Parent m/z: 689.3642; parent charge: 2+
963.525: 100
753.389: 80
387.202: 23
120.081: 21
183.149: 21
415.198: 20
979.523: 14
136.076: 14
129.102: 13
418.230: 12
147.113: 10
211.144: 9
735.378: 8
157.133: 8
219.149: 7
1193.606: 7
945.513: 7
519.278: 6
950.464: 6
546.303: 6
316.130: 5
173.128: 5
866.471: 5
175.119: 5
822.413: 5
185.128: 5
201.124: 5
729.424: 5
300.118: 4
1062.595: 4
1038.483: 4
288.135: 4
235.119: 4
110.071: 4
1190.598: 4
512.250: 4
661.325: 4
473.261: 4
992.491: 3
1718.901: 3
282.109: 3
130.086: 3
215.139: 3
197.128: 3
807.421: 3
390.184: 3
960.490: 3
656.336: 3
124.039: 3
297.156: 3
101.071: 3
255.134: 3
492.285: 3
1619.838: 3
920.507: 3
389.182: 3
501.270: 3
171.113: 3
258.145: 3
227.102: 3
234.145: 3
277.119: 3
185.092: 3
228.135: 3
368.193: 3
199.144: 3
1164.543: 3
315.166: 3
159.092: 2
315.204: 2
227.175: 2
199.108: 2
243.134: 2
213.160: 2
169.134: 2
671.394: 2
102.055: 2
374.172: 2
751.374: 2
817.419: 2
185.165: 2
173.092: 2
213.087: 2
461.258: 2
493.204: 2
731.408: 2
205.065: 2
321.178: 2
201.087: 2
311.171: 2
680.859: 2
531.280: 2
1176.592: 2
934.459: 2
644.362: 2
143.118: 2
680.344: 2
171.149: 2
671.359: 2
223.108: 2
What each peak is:
147.113 → y1+
234.145 → y2+
321.178 → y3+
418.230 → y4+
519.278 → y5+
656.336 → y6+
753.389 → y7+
866.471 → y8+
963.525 → y9+
1062.595 → y10+
316.130 → b3+
415.198 → b4+
512.250 → b5+
960.490 → b9+
129.102 → y1-H2O+
130.086 → y1-NH3+
501.270 → y5-H2O+
735.378 → y7-H2O+
368.193 → y7-H2O++
945.513 → y9-H2O+
473.261 → y9-H2O++
288.135 → a3+
387.202 → a4+
169.134 → int VP-CO
171.113 → int TP-CO
183.149 → int PL-CO
185.092 → int PS
197.128 → int VP
199.108 → int TP
211.144 → int PL
235.119 → int PH
546.303 → int PLPHT
101.071 → Imm-Q
110.071 → Imm-H
120.081 → Imm-F
Potential peptides: {"[-17.0265]-QGFVPLPHTPSSK": "firm, 99%"}
Molecular formula: C64H96N16O18
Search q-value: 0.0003
Observed mass: 1376.714 Da
Order not fixed by the main ion series: Q1-F3

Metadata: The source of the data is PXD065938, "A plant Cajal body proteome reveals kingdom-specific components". Species: Nicotiana benthamiana. Experimental condition: material: leaf nuclear fractions and isolated Cajal bodies; extract: fluorescence-activated sorted nuclei and particles, crosslink reversed; method: label-free, Orbitrap Exploris 480, top20 HCD; pooled peak list. Proteolysis was carried out with trypsin. Where isotope peaks gave a fragment's charge, it was converted to its singly charged m/z.